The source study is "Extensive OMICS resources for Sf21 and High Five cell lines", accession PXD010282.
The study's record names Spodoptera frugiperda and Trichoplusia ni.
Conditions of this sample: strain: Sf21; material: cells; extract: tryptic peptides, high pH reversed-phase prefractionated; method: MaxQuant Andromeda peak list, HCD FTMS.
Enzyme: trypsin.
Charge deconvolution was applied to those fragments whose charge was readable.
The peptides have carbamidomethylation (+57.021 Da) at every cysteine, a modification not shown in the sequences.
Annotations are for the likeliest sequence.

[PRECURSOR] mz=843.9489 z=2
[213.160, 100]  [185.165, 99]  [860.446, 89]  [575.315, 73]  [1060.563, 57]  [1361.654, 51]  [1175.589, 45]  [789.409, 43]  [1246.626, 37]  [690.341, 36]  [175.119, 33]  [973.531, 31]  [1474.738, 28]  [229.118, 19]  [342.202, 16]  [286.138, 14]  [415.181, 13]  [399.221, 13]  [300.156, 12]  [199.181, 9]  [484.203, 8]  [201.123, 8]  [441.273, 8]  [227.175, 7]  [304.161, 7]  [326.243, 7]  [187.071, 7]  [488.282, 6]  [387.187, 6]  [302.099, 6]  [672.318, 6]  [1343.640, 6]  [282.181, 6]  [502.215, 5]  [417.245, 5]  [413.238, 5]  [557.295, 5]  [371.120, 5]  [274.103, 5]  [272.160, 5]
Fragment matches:
175.12 y(1)
304.16 y(2)
417.25 y(3)
488.28 y(4)
575.32 y(5)
690.34 y(6)
789.41 y(7)
860.45 y(8)
973.53 y(9)
1060.56 y(10)
1175.59 y(11)
1246.63 y(12)
1361.65 y(13)
1474.74 y(14)
213.16 b(2)
326.24 b(3)
441.27 b(4)
1343.64 y(13)-H2O
185.17 a(2)
187.07 internal-DA
199.18 internal-LL-CO
201.12 internal-SL
227.18 internal-LL
229.12 internal-LD
272.16 internal-SLA
274.10 internal-ADS
286.14 internal-AVD
300.16 internal-LDA
302.10 internal-DAD
342.20 internal-LLD
387.19 internal-ADSL
399.22 internal-LAVD
413.24 internal-LLDA
415.18 internal-LDAD
Suggested sequence: VLLDADSLAVDSALER (confidence 99%)
Modified residues: none
Chemical formula: C72H123N19O27
Monoisotopic mass: 1685.8836 Da
Mass error: -0.2 ppm
Explained intensity: 96%
Bonds covered: 14 of 15
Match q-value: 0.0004
Protein: Maternal protein exuperantia (LOC118269149, A0A9R0DWZ9)
Taxon: Spodoptera frugiperda
Order taken from the database: V1-L2